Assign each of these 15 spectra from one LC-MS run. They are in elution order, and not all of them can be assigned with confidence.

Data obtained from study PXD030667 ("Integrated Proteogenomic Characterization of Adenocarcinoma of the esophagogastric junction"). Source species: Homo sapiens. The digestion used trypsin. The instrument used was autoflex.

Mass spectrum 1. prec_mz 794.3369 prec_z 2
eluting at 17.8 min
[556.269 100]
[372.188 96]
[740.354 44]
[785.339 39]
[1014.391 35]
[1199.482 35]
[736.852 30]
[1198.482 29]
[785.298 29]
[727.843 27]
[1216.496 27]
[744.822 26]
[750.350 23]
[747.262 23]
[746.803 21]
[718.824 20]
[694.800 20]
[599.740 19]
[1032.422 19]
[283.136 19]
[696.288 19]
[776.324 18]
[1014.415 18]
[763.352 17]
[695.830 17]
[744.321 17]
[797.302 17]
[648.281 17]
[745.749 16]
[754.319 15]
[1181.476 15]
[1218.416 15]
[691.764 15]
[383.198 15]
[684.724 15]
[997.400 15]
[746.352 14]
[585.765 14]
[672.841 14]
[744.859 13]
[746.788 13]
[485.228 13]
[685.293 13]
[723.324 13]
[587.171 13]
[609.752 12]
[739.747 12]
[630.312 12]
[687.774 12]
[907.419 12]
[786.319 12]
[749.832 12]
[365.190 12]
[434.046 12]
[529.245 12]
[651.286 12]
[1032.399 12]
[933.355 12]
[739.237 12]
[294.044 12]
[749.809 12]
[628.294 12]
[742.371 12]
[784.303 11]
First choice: EPRPNSS(ph)PSPSPGQA
Certainty: 0.40
Lower-ranked matches: EPRPNS(ph)SPSPSPGQA (confidence 0.20)
Peak labels for the leading candidate: 372.188 y4, 556.269 y6, 740.354 y8, 383.198 b3, 1032.422 b9, 1216.496 b11, 749.809 b14(2+), 723.324 y8-17, 365.190 b3-18, 750.350 b7-98, 1014.415 b9-18, 1198.482 b11-18, 1199.482 b11-17, 599.740 b11-18(2+), 648.281 b12-18(2+), 785.339 precursor-18(2+), 283.136 internal PGQ

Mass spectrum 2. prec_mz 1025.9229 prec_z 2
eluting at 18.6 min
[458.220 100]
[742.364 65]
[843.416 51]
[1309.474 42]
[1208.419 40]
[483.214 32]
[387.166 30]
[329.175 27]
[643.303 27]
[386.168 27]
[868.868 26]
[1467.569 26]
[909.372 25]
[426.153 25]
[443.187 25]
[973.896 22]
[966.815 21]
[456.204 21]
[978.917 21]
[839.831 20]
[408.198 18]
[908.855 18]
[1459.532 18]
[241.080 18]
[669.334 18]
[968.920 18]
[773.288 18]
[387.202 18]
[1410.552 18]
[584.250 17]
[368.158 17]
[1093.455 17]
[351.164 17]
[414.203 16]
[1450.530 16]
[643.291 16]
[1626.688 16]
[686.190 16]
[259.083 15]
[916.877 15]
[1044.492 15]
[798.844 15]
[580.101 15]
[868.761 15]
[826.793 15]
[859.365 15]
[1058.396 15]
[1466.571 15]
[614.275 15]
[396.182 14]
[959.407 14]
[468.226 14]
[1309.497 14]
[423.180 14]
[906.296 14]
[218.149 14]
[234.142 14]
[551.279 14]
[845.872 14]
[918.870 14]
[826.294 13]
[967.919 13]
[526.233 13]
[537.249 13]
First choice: SIQEQGVTSNTSDS(ph)ESSSK
Certainty: 0.55
Lower-ranked matches: SIQEQGVTSNTS(ph)DSESSSK (confidence 0.35)
Peak labels for the leading candidate: 234.142 y2, 408.198 y4, 537.249 y5, 906.296 y8, 1208.419 y11, 1309.474 y12, 329.175 b3, 458.220 b4, 643.303 b6, 742.364 b7, 843.416 b8, 1044.492 b10, 909.372 y9-98, 916.877 y17-18(2+), 973.896 y18-17(2+), 443.187 internal QEQG

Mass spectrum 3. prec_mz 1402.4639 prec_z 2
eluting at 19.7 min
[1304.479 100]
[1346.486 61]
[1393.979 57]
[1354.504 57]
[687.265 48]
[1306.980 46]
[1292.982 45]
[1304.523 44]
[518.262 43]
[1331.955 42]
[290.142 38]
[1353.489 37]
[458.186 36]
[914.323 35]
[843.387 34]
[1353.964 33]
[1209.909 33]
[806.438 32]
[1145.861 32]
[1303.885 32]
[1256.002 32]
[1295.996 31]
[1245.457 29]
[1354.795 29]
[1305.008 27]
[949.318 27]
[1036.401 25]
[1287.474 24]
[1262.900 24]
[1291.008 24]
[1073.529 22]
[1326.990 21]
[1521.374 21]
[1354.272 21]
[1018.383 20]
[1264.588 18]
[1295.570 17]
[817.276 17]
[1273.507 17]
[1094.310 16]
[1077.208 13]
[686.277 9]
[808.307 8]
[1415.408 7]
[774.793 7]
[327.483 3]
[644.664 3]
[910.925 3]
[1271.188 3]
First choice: EGEAAGGDHET(ph)ES(ph)TS(ph)DKETDIDDR
Certainty: 0.15
Lower-ranked matches: EGEAAGGDHETES(ph)T(ph)S(ph)DKETDIDDR (confidence 0.10); EGEAAGGDHET(ph)ES(ph)TSDKET(ph)DIDDR (confidence 0.10); EGEAAGGDHET(ph)EST(ph)S(ph)DKETDIDDR (confidence 0.10)
Peak labels for the leading candidate: 518.262 y4, 1273.507 y10, 687.265 b8, 1036.401 b11-98, 1393.979 precursor-17(2+)

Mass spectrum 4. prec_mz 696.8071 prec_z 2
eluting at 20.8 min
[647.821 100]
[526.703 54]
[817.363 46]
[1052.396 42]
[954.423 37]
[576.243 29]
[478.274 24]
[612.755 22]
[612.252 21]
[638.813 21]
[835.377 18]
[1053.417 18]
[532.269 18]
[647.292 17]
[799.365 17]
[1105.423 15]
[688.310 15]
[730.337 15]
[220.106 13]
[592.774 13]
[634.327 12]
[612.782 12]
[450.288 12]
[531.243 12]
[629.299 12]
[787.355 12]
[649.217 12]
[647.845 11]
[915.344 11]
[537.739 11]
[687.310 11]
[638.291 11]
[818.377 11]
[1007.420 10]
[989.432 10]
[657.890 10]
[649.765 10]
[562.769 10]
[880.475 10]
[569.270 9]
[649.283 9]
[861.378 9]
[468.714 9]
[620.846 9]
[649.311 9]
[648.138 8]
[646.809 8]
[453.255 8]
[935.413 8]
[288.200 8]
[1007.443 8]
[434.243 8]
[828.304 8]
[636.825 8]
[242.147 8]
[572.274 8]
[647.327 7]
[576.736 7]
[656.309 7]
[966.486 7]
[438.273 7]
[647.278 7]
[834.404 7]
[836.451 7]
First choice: VAAVHSS(ph)EEDLR
Certainty: 0.95
Lower-ranked matches: nothing close
Peak labels: 288.200 y2, 532.269 y4, 828.304 y6, 915.344 y7, 1052.396 y8, 526.703 y8(2+), 576.243 y9(2+), 647.278 y11(2+), 242.147 b3, 478.274 b5, 1105.423 b10, 730.337 y6-98, 817.363 y7-98, 954.423 y8-98, 562.769 y10-98(2+), 634.327 b7-98, 1007.443 b10-98, 647.821 precursor-98(2+), 688.310 precursor-17(2+)

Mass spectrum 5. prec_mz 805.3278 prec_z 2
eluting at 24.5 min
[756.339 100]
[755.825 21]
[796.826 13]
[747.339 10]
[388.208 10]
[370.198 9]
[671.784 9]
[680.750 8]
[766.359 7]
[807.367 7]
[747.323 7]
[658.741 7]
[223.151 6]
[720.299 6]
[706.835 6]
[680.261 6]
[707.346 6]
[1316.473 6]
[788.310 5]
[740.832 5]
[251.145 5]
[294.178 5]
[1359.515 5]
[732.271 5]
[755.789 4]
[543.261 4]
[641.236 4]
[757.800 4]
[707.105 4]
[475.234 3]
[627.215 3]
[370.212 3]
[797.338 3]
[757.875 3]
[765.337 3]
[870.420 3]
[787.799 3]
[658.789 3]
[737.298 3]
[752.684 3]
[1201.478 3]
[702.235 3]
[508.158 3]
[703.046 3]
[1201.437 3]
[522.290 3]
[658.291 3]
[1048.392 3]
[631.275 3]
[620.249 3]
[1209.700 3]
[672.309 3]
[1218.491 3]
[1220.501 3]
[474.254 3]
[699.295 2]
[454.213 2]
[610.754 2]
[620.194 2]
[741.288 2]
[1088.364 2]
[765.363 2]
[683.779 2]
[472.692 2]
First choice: HIHSSS(ph)DDEIDFK
Certainty: 0.70
Lower-ranked matches: HIHSS(ph)SDDEIDFK (confidence 0.25)
Peak labels for the leading candidate: 294.178 y2, 522.290 y4, 766.359 y6, 1048.392 y8, 1359.515 y11, 680.261 y11(2+), 388.208 b3, 475.234 b4, 1088.364 b9, 1201.437 b10, 1316.473 b11, 658.741 b11(2+), 732.271 b12(2+), 631.275 y11-98(2+), 370.198 b3-18, 1218.491 b11-98, 756.339 precursor-98(2+), 796.826 precursor-17(2+)

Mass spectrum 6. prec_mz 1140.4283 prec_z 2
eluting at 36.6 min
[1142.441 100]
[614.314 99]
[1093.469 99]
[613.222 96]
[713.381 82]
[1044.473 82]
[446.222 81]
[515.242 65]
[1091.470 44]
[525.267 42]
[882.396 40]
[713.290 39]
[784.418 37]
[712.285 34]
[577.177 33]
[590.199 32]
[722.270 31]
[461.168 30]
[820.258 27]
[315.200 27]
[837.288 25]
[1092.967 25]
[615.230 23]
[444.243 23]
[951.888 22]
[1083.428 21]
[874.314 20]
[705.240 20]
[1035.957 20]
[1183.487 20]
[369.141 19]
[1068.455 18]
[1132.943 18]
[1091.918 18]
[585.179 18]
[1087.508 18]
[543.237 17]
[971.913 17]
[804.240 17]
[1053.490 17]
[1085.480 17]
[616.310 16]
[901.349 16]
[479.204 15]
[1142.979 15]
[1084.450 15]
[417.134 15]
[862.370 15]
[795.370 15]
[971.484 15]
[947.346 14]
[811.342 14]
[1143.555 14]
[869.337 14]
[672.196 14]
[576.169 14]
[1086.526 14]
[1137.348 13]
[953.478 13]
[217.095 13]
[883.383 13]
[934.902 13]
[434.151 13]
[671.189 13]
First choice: FNTDEDDMEDGEAVVS(ph)PSDK
Certainty: 0.90
Lower-ranked matches: nothing close
Peak labels: 446.222 y4, 613.222 y5, 712.285 y6, 882.396 y8, 1068.455 y10, 1183.487 y11, 722.270 b6, 837.288 b7, 515.242 y5-98, 614.314 y6-98, 713.381 y7-98, 784.418 y8-98, 713.290 y13-18(2+), 461.168 b4-17, 590.199 b5-17, 705.240 b6-17, 820.258 b7-17

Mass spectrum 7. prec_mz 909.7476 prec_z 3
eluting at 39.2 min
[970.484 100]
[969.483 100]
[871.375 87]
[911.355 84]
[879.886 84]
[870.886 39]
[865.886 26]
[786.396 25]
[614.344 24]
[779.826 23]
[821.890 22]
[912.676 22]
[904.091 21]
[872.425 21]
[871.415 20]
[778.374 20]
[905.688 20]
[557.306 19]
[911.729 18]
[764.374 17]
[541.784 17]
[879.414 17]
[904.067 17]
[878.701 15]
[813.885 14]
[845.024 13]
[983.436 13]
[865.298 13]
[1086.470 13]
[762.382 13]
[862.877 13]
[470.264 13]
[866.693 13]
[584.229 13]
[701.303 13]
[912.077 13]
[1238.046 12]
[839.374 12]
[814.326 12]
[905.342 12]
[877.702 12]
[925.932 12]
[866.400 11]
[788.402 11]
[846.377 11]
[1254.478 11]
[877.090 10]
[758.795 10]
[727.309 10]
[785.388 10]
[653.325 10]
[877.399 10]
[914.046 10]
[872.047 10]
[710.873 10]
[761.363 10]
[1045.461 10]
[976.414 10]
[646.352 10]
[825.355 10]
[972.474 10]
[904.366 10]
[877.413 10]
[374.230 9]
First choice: LGPASGHGTPASS(ph)PSSSSLPSPMSPTPR
Certainty: 0.60
Lower-ranked matches: LGPASGHGTPAS(ph)SPSSSSLPSPMSPTPR (confidence 0.20)
Peak labels for the leading candidate: 470.264 y4, 557.306 y5, 785.388 y7, 872.425 y8, 969.483 y9, 541.784 y10(2+), 764.374 y15(2+), 778.374 b9, 779.826 b17(2+), 879.886 b19(2+), 839.374 y16-17(2+), 1045.461 y21-18(2+), 727.309 b16-18(2+), 814.326 b18-18(2+), 870.886 b19-18(2+), 879.414 b20-98(2+), 877.090 precursor-98(3+), 904.067 precursor-17(3+), 970.484 y9 13C

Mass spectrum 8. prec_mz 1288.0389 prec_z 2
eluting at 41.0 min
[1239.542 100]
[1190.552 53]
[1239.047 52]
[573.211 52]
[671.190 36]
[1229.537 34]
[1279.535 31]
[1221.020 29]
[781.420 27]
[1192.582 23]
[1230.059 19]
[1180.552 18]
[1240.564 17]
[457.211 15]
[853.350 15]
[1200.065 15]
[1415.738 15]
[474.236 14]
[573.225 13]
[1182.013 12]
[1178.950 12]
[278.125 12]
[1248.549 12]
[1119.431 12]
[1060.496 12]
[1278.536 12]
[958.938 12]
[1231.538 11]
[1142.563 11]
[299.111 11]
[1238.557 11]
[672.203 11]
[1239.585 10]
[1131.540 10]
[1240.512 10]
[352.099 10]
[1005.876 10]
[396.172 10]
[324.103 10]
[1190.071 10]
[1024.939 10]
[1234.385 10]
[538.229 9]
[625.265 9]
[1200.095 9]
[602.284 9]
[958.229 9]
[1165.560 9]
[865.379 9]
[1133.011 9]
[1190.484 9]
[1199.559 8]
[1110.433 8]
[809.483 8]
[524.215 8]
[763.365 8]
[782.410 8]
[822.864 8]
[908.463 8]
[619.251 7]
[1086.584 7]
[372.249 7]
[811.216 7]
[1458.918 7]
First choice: EDALDDSVSSSSVHAS(ph)PLASS(ph)PVR isolated at M+2
Certainty: 0.30
Lower-ranked matches: S(ph)PEDSQAAEMPIGSMTASNRKC(cam)K (confidence 0.15); EDALDDSVSSSSVHAS(ph)PLAS(ph)SPVR isolated at M+2 (confidence 0.10)
Peak labels for the leading candidate: 538.229 y4, 625.265 y5, 1278.536 precursor-17(2+)

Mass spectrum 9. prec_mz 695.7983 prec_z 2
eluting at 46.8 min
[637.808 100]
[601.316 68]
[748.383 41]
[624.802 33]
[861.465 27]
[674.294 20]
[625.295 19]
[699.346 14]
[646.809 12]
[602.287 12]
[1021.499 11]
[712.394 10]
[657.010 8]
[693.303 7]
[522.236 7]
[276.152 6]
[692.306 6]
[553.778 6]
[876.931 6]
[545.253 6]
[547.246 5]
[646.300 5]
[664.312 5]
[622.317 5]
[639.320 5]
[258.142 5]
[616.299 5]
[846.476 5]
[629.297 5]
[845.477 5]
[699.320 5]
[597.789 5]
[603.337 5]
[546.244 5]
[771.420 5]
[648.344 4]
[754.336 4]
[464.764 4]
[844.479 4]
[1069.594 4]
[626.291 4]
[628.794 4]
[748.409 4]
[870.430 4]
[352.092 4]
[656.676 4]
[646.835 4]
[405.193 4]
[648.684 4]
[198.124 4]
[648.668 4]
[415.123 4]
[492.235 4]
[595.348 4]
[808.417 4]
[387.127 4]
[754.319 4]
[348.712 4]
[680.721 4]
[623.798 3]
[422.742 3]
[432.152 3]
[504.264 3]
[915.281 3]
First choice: S(ph)TTC(cam)LFPVEEK
Certainty: 0.75
Lower-ranked matches: ST(ph)TC(cam)LFPVEEK (confidence 0.20)
Peak labels for the leading candidate: 276.152 y2, 405.193 y3, 504.264 y4, 601.316 y5, 748.383 y6, 861.465 y7, 1021.499 y8, 258.142 y2-18, 352.092 b3-18, 432.152 b4-98, 692.306 b6-98, 646.809 precursor-98(2+), 522.236 internal TC(cam)LF

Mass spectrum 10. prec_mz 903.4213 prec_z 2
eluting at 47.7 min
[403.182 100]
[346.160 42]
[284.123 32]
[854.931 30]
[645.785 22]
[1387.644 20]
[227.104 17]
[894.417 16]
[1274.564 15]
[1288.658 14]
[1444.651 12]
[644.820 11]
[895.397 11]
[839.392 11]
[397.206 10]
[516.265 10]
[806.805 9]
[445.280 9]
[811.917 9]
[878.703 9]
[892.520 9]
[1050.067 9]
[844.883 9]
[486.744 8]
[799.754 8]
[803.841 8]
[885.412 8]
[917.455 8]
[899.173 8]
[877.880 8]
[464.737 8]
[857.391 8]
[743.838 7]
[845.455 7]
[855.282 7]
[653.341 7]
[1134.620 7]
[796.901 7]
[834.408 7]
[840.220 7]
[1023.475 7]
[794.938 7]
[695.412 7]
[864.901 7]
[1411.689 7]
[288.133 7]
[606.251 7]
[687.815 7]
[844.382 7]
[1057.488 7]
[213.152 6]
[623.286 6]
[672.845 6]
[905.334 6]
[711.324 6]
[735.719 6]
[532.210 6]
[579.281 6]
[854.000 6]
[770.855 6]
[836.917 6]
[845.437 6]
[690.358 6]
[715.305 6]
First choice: QVSAS(ph)ELHTSGILGPET
Certainty: 0.15
Lower-ranked matches: QVS(ph)ASELHTSGILGPET (confidence 0.10); QVSASELHTS(ph)GILGPET (confidence 0.05)
Peak labels for the leading candidate: 346.160 y3, 403.182 y4, 516.265 y5, 839.392 y16(2+), 645.785 b12(2+), 834.408 b8-98, 653.341 b13-98(2+), 770.855 b15-17(2+), 894.417 precursor-18(2+), 284.123 internal GPE, 397.206 internal LGPE

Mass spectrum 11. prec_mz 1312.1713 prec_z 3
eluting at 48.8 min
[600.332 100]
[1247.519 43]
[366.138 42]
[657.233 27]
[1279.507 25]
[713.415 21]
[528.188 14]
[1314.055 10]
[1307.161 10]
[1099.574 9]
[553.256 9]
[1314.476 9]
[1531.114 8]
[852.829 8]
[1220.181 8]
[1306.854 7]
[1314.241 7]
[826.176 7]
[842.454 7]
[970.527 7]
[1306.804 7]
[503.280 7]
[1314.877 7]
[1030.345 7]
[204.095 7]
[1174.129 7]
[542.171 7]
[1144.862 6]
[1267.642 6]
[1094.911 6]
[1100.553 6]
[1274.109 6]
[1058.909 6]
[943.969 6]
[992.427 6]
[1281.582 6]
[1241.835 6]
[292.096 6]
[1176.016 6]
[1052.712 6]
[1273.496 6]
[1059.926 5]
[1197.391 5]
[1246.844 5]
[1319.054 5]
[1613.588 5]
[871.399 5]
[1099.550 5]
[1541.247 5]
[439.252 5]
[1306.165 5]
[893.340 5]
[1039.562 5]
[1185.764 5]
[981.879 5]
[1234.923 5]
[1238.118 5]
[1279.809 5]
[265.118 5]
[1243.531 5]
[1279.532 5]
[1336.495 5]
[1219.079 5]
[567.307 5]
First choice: NGFPHPEPDC(cam)NPSEAAS(ph)EES(ph)NS(ph)EIEQEIPVEQK
Certainty: 0.25
Lower-ranked matches: NGFPHPEPDC(cam)NPS(ph)EAASEES(ph)NS(ph)EIEQEIPVEQK (confidence 0.20); NGFPHPEPDC(cam)NPS(ph)EAAS(ph)EESNS(ph)EIEQEIPVEQK (confidence 0.20); NGFPHPEPDC(cam)NPS(ph)EAAS(ph)EES(ph)NSEIEQEIPVEQK (confidence 0.15)
Peak labels for the leading candidate: 503.280 y4, 600.332 y5, 713.415 y6, 842.454 y7, 970.527 y8, 1099.574 y9, 553.256 b5, 1058.909 y17-98(2+), 1279.507 precursor-98(3+), 1306.165 precursor-18(3+), 439.252 internal EIPV

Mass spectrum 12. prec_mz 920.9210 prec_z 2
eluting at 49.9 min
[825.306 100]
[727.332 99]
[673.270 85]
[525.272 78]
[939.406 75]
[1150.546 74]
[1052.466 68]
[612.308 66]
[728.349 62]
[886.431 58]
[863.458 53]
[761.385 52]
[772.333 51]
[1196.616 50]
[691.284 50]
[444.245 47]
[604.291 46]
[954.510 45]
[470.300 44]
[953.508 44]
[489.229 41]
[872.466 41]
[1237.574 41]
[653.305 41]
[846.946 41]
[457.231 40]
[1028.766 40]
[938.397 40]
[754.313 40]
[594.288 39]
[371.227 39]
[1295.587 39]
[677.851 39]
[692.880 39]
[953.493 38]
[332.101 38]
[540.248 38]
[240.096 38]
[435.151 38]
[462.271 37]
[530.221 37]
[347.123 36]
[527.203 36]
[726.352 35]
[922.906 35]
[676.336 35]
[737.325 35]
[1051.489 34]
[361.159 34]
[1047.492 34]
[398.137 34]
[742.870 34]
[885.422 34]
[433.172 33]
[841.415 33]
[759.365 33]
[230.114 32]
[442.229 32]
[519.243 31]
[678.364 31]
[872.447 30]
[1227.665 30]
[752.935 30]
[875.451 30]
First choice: SSDGSLGSVLLDSPSS(ph)PR
Certainty: 0.50
Lower-ranked matches: SSDGSLGSVLLDSPS(ph)SPR (confidence 0.35); SSDGSLGSVLLDS(ph)PSSPR (confidence 0.10)
Peak labels for the leading candidate: 825.306 y7, 938.397 y8, 1051.489 y9, 1150.546 y10, 1237.574 y11, 347.123 b4, 691.284 b8, 525.272 y5-98, 612.308 y6-98, 727.332 y7-98, 953.508 y9-98, 1196.616 y12-98, 673.270 b8-18, 772.333 b9-18, 885.422 b10-18, 954.510 y9-98 13C

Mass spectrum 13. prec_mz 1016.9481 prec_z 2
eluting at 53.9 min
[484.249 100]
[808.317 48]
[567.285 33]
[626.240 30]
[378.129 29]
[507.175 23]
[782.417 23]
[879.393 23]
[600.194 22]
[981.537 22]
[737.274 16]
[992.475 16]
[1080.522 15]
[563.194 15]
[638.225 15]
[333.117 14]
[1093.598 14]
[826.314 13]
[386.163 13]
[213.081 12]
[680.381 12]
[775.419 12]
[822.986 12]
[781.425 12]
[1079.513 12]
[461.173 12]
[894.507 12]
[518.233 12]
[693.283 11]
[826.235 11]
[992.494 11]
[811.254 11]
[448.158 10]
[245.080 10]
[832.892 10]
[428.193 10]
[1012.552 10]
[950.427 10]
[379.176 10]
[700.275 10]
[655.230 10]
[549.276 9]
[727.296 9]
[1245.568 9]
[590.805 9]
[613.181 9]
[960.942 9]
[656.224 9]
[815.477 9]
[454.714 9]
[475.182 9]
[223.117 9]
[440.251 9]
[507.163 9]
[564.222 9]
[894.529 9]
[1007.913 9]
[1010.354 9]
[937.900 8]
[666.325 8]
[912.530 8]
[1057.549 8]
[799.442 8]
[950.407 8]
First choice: FDDEFTAQSITIT(ph)PPDR
Certainty: 0.99
Lower-ranked matches: nothing close
Peak labels: 484.249 y4, 879.393 y7, 992.475 y8, 1079.513 y9, 378.129 b3, 507.175 b4, 826.314 b7, 567.285 y5-98, 680.381 y6-98, 781.425 y7-98, 894.507 y8-98, 981.537 y9-98, 737.274 b6-18, 808.317 b7-18, 1080.522 y9 13C

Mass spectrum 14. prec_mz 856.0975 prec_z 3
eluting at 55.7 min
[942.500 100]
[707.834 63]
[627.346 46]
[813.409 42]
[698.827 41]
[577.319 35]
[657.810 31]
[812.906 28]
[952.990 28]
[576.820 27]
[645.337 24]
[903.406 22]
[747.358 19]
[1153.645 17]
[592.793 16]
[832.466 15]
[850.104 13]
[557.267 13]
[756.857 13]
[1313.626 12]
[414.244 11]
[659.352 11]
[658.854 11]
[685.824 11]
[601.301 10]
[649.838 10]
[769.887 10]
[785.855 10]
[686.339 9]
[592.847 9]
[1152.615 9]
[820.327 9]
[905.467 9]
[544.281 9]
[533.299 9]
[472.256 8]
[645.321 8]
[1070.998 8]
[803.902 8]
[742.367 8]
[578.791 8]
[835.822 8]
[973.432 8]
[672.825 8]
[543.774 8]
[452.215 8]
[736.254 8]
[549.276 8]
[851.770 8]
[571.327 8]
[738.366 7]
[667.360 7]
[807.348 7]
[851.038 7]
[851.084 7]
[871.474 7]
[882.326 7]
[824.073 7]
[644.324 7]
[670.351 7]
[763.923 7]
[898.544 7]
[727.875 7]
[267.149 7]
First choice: VASRPS(ph)PQPLAETPIPSLPEFPR
Certainty: 0.85
Lower-ranked matches: nothing close
Peak labels: 645.337 y5, 942.500 y8, 576.820 y10(2+), 627.346 y11(2+), 832.466 y15(2+), 414.244 b4, 903.406 b8, 452.215 b8(2+), 557.267 b10(2+), 592.793 b11(2+), 1313.626 b12, 707.834 b13(2+), 812.906 b15(2+), 658.854 b13-98(2+), 698.827 b13-18(2+), 747.358 b14-18(2+), 763.923 b15-98(2+), 803.902 b15-18(2+), 952.990 b18-17(2+), 850.104 precursor-18(3+), 577.319 y10(2+) 13C, 659.352 b13-98(2+) 13C, 813.409 b15(2+) 13C

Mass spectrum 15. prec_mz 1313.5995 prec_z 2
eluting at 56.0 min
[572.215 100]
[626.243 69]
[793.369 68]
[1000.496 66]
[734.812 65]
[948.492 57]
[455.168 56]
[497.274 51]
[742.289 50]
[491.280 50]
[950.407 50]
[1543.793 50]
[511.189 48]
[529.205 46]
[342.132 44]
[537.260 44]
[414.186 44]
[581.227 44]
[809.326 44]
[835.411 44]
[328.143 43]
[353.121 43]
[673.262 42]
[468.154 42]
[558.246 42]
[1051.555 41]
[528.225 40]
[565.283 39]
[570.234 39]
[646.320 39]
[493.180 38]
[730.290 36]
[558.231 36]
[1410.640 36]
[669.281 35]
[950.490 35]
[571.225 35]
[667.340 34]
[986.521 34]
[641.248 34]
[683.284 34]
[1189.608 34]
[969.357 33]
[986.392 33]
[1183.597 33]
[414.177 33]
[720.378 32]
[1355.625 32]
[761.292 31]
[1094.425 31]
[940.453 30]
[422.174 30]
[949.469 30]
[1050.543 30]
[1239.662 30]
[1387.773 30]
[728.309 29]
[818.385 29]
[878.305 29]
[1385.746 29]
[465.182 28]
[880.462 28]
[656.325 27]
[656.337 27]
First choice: ASWS(ph)DPTEETGPVAGILDTETLEK
Certainty: 0.55
Lower-ranked matches: AS(ph)WSDPTEETGPVAGILDTETLEK (confidence 0.35)
Peak labels for the leading candidate: 720.378 y6, 835.411 y7, 948.492 y8, 1189.608 y11, 1385.746 y13, 1543.793 y15, 1000.496 y19(2+), 818.385 y7-17, 414.177 b4-98, 529.205 b5-98, 1410.640 b14-98